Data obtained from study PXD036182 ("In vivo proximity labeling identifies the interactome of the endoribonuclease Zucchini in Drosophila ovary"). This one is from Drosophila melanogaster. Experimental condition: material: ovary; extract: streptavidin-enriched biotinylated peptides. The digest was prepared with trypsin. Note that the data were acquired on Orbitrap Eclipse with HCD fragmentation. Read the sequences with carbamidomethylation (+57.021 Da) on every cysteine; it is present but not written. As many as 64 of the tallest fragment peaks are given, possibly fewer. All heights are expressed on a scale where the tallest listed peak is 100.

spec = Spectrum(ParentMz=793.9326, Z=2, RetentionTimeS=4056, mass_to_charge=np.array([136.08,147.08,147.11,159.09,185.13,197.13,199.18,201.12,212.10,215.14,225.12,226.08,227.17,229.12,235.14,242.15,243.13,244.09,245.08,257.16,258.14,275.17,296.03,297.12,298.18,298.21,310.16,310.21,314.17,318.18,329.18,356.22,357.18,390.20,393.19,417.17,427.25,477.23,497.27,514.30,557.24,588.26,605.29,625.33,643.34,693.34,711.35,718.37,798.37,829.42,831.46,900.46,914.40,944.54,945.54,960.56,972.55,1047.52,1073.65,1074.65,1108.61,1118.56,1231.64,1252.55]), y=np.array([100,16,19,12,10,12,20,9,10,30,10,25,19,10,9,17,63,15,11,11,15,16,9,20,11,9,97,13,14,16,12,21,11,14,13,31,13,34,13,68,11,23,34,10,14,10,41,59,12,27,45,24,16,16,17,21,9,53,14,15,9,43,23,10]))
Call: ELILAFAWEPVGNK
ID confidence: near certain, 99%
Elemental formula: C76H115N17O20
Theoretical neutral mass: 1585.8504 Da
Mass error: +0.1 ppm
Matched intensity: 32%
Bonds covered: 10 of 13
Observed mass: 1585.851 Da
Residues the ladder does not order: E1-L2, P10-V11, G12-N13
Ion assignments:
514.30 → y5+
243.13 → b2+
1047.52 → y9+
1118.56 → y10+
215.14 → a2+
829.42 → y7+
900.46 → y8+
1231.64 → y11+
356.22 → b3+
147.11 → y1+
318.18 → y3+
643.34 → y6+
497.27 → y5-NH3+
159.09 → imm W
225.12 → b2-H2O+
625.33 → y6-H2O+
298.21 → int. ILA